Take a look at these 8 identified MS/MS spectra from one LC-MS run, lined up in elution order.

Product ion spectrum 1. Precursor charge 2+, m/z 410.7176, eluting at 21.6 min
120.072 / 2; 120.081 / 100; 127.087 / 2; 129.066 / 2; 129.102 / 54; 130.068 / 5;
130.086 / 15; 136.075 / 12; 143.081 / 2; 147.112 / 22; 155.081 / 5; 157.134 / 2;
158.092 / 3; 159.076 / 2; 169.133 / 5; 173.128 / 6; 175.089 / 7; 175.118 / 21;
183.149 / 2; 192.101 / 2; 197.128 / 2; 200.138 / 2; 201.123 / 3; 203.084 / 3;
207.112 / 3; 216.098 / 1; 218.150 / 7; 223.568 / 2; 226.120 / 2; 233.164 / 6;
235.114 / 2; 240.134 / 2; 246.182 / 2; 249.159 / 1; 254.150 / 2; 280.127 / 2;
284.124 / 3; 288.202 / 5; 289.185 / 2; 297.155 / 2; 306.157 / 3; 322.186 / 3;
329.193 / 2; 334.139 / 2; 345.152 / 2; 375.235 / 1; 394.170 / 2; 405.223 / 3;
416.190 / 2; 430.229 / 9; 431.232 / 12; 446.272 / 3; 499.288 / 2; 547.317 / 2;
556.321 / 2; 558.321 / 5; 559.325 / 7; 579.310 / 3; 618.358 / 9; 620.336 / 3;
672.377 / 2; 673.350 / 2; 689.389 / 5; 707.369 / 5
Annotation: 175.118: y1 | 618.358: y6 | 175.089: a2 | 689.389: y7 | 288.202: y2 | 158.092: y1-NH3 | 446.272: y4 | 203.084: b2 | 547.317: y5 | 375.235: y3
Hits: {"MAATASIR": "90%"}
Backbone bonds with an ion: 7 of 7

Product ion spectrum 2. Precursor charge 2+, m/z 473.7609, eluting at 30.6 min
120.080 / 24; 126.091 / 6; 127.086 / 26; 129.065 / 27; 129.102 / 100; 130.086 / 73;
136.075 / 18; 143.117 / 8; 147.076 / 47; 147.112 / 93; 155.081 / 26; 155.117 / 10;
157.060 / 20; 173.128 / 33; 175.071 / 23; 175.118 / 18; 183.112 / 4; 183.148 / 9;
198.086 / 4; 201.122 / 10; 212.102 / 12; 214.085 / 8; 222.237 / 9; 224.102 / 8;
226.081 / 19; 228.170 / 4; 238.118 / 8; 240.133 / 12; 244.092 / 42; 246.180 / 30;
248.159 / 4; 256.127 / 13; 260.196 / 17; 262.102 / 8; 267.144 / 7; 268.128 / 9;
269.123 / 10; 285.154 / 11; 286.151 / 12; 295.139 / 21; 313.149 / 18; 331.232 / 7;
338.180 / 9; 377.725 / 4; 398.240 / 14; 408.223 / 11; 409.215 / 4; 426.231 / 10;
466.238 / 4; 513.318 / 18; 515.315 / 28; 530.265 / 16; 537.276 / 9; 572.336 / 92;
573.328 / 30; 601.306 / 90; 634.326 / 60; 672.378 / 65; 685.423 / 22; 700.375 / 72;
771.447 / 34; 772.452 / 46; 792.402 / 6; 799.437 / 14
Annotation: 129.102: y1-H2O | 147.112: y1 | 572.336: y6 | 130.086: y1-NH3 | 147.076: a2 | 772.452: y8 | 244.092: b3-H2O | 515.315: y5 | 175.071: b2 | 685.423: y7 | 157.060: b2-H2O | 313.149: internal GPSA | 260.196: y2 | 256.127: internal PSA | 238.118: internal PSA-H2O | 262.102: b3 | 331.232: y3 | 377.725: y8-H2O++
Hits: {"SSSLGPSALK": "99%"}
Backbone bonds with an ion: 7 of 9

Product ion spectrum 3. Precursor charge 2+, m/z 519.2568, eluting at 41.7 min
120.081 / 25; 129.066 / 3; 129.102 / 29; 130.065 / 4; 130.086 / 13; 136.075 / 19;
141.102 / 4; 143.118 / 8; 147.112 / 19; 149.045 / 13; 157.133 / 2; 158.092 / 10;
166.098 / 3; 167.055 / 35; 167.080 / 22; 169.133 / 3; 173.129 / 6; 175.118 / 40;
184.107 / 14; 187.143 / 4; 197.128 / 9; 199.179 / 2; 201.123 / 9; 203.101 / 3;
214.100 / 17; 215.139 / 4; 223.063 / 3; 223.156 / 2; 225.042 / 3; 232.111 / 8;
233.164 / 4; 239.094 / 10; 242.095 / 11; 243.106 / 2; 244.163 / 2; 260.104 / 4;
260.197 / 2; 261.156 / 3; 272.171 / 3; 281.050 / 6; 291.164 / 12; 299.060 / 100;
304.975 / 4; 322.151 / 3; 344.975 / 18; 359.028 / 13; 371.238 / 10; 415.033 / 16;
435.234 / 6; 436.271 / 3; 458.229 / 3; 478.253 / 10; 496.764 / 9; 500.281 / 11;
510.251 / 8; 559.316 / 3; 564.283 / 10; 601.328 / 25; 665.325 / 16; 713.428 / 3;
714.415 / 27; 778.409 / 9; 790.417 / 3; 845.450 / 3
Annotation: 175.118: y1 | 714.415: y6-CH4SO | 601.328: y5-CH4SO | 665.325: y5 | 500.281: y4-CH4SO | 242.095: b2-H2O | 564.283: y4 | 158.092: y1-NH3 | 371.238: y3-CH4SO | 778.409: y6 | 510.251: prec-H2O++ | 232.111: a2 | 435.234: y3 | 260.104: b2 | 322.151: y2 | 845.450: y7-CH4SO
Hits: {"QMLTELM[Oxidation]R": "99%"}
Backbone bonds with an ion: 6 of 7

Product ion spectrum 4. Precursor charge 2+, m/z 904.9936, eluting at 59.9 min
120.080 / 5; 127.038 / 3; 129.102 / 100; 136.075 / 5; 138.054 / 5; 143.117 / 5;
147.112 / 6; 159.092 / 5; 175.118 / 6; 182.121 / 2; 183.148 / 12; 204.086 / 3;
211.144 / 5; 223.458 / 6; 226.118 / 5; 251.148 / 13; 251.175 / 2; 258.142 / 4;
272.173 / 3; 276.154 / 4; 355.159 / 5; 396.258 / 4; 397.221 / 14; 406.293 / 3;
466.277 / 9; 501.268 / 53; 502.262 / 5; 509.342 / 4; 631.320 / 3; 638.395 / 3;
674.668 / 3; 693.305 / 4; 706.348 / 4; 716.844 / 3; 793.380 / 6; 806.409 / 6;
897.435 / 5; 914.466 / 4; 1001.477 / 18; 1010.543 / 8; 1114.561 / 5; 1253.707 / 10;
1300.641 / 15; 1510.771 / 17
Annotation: 129.102: y1-H2O | 501.268: y4 | 1001.477: y9 | 1510.771: y13 | 1300.641: y11 | 397.221: internal PIW | 147.112: y1 | 355.159: internal PQE | 159.092: imm. W | 1114.561: y10 | 897.435: y8-NH3 | 143.117: a2 | 914.466: y8 | 258.142: y2-H2O | 509.342: b5 | 276.154: y2 | 396.258: b4
Hits: {"GIKPIWISGENIPQEK": "99%"}
Backbone bonds with an ion: 9 of 15

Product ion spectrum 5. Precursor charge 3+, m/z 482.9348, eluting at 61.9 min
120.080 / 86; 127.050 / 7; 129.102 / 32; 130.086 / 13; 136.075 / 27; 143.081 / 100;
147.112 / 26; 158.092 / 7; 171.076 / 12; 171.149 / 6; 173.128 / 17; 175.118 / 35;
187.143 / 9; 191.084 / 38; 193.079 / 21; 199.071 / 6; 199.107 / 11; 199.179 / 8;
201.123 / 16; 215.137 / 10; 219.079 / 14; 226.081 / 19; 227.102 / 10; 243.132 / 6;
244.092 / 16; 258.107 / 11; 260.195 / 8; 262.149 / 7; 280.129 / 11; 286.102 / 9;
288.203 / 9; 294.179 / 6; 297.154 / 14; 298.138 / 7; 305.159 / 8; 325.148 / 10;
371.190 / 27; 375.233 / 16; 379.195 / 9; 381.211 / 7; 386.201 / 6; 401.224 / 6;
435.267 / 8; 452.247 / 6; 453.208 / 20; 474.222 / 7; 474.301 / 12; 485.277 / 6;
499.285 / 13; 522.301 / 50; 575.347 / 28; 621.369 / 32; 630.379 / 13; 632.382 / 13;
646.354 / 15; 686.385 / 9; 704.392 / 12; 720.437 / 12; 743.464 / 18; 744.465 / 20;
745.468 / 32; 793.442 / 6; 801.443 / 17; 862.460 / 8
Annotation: 120.080: imm. F | 522.301: y9-H2O++ | 175.118: y1 | 575.347: y5 | 371.190: internal ADAL | 801.443: y7 | 375.233: y3 | 646.354: b6 | 297.154: b3-H2O | 499.285: b5 | 704.392: y6 | 474.301: y4 | 258.107: internal ADA | 686.385: y6-H2O | 298.138: b3-NH3 | 158.092: y1-NH3 | 262.149: y2 | 401.224: y7++ | 386.201: b4
Hits: {"KADALFPETVLSR": "99%"}
Backbone bonds with an ion: 9 of 12

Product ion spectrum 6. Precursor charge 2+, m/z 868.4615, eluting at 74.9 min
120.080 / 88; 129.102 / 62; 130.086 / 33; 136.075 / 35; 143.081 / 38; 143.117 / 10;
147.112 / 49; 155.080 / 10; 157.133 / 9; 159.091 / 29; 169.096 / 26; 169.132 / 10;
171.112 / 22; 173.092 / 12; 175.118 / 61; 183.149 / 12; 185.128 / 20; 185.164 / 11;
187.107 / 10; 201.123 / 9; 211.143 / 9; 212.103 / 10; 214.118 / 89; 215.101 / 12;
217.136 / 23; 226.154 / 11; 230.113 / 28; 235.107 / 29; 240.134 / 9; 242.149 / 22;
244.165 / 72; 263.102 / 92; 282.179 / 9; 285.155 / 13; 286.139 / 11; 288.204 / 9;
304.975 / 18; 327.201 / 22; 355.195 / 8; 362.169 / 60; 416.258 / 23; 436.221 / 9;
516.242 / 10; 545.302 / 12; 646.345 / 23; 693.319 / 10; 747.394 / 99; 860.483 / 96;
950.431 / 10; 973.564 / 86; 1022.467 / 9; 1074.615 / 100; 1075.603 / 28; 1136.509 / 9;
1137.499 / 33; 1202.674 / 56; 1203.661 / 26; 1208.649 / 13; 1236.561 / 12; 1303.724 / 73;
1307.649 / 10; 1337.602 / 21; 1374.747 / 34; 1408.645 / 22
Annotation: 1074.615: y9 | 747.394: y6 | 860.483: y7 | 263.102: b2 | 120.080: imm. F | 973.564: y8 | 1303.724: y11 | 175.118: y1 | 362.169: b3 | 1202.674: y10 | 1374.747: y12 | 235.107: a2 | 230.113: internal TQ | 646.345: y5 | 416.258: y3 | 242.149: internal QL | 171.112: internal VA | 215.101: internal DV | 545.302: y4 | 173.092: internal AT | 286.139: internal DVA | 143.117: internal VA-CO | 212.103: internal TQ-H2O | 155.080: internal AT-H2O | 516.242: b5-H2O | 187.107: internal DV-CO | 288.204: y2
Hits: {"FDVATQTLLTTEQLR": "99%"}
Backbone bonds with an ion: 13 of 14

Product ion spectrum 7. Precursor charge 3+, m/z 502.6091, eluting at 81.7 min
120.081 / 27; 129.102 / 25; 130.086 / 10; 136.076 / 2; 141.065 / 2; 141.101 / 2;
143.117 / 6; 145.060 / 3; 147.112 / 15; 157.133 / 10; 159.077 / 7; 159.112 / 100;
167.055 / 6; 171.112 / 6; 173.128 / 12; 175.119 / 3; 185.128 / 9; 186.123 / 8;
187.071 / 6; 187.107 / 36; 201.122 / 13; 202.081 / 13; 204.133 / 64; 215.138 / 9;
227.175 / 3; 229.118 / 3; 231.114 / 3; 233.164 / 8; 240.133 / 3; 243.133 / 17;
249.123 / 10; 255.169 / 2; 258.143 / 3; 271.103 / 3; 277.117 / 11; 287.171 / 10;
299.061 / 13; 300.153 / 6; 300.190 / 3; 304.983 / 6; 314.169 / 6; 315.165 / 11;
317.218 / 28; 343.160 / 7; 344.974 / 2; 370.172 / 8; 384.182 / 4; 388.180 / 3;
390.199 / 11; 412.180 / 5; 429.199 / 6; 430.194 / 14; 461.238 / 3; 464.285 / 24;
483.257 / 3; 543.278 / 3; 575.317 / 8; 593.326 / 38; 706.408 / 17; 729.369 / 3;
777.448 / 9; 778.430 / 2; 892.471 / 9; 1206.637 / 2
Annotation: 159.112: y3++ | 204.133: y2 | 593.326: y5 | 187.107: b2 | 317.218: y3 | 120.081: imm. F | 129.102: y1-H2O | 464.285: y4 | 243.133: internal LE | 706.408: y6 | 147.112: y1 | 201.122: internal IS | 202.081: internal SGG | 173.128: internal IS-CO | 277.117: internal EF | 390.199: internal LEF | 315.165: internal ISGG | 157.133: internal AL-CO | 249.123: internal EF-CO | 130.086: y1-NH3 | 892.471: y8 | 777.448: y7 | 185.128: internal AL | 215.138: internal LE-CO | 186.123: y2-H2O | 575.317: y5-H2O | 343.160: internal GGLD | 159.077: internal DA-CO | 314.169: internal ALE | 187.071: internal DA | 300.153: internal LDA | 429.199: internal DALE | 143.117: internal GL-CO | 171.112: internal GL | 240.133: internal ISG-H2O | 145.060: internal SG | 461.238: internal ALEF | 729.369: b8 | 300.190: b3 | 229.118: internal LD | 483.257: b6-H2O | 258.143: internal ISG | 1206.637: y12
Hits: {"SVISGGLDALEFIGK": "99%"}
Backbone bonds with an ion: 10 of 14

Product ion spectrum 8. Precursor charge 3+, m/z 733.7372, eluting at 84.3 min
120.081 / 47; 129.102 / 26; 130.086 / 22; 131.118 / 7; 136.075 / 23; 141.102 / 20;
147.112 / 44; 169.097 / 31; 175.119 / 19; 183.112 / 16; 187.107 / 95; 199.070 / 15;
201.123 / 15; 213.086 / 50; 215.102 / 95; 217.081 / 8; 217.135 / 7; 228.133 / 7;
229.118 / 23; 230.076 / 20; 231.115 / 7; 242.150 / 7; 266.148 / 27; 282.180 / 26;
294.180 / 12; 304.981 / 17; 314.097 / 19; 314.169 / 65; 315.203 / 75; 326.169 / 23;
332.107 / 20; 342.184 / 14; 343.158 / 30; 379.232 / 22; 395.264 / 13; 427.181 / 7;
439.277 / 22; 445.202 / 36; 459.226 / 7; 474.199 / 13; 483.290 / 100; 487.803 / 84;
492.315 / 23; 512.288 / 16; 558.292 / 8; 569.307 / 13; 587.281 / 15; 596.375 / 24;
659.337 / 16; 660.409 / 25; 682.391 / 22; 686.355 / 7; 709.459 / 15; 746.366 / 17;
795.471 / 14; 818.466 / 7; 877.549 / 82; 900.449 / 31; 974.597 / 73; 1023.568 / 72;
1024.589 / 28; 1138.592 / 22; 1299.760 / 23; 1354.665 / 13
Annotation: 483.290: y5 | 215.102: b2 | 187.107: a2 | 487.803: y10++ | 877.549: y9 | 315.203: y3 | 974.597: y10 | 314.169: b3 | 213.086: internal PD | 147.112: y1 | 169.097: internal PA | 900.449: b8 | 343.158: internal LDN | 266.148: internal PPA | 282.180: internal PAL | 129.102: y1-H2O | 596.375: y6 | 492.315: internal PPALL | 1299.760: y13 | 326.169: internal LPD | 229.118: internal LD | 379.232: internal LPPA | 130.086: y1-NH3 | 439.277: y9++ | 230.076: internal DN | 141.102: internal PA-CO | 709.459: y7 | 201.123: y2-NH3 | 474.199: internal MLDN | 395.264: internal PALL | 558.292: b5 | 459.226: internal VMLD | 228.133: internal NL | 231.115: internal VM | 242.150: y5++
Hits: {"DVVMLDNLPDLPPALLPAPAK": "99%"}
Backbone bonds with an ion: 11 of 20

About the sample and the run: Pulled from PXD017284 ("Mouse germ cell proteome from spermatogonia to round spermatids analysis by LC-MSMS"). Source species: Mus musculus. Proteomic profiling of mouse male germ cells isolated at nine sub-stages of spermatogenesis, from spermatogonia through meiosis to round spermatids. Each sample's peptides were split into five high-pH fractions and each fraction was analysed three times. Sample details: material: male germ cells; fraction: fraction 3. Digested with trypsin. Spectra were recorded on Q Exactive HF using HCD fragmentation.